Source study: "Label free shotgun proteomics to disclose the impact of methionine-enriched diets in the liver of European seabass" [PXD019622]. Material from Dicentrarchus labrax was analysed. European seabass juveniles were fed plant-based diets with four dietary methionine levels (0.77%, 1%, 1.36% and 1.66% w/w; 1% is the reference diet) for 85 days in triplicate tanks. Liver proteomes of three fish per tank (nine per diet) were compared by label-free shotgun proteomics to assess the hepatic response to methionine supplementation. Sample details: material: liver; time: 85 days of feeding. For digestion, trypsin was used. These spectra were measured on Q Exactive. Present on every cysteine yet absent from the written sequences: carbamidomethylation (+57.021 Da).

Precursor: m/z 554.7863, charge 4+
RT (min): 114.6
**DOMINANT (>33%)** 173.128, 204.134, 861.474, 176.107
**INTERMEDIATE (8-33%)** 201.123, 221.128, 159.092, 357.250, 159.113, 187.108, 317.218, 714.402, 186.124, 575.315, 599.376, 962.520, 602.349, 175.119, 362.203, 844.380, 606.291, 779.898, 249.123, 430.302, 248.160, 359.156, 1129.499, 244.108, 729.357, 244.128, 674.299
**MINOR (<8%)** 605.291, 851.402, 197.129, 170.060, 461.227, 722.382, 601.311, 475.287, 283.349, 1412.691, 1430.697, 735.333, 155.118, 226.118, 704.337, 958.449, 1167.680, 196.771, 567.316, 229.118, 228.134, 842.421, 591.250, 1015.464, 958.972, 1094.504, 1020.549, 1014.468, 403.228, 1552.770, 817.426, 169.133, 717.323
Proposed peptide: VSLDDKDYFLFRDGDILGK (confidence 99%)
Modifications: none
Formula: C101H154N24O32
Explained intensity: 24%
Bonds covered: 11 of 18
Source protein: 10 kDa heat shock protein, mitochondrial (A0A8K2A5H0)
Measured neutral mass: 2215.116 Da
Assigned peaks: 159.113 [y(3)++]; 186.124 [y(2)-H2O+]; 187.108 [b(2)+]; 204.134 [y(2)+]; 317.218 [y(3)+]; 359.156 [int DDK]; 430.302 [y(4)+]; 567.316 [y(10)++]; 601.311 [y(15)+++]; 602.349 [y(6)+]; 722.382 [y(12)++]; 779.898 [y(13)++]; 958.972 [y(16)++]; 1020.549 [y(9)+]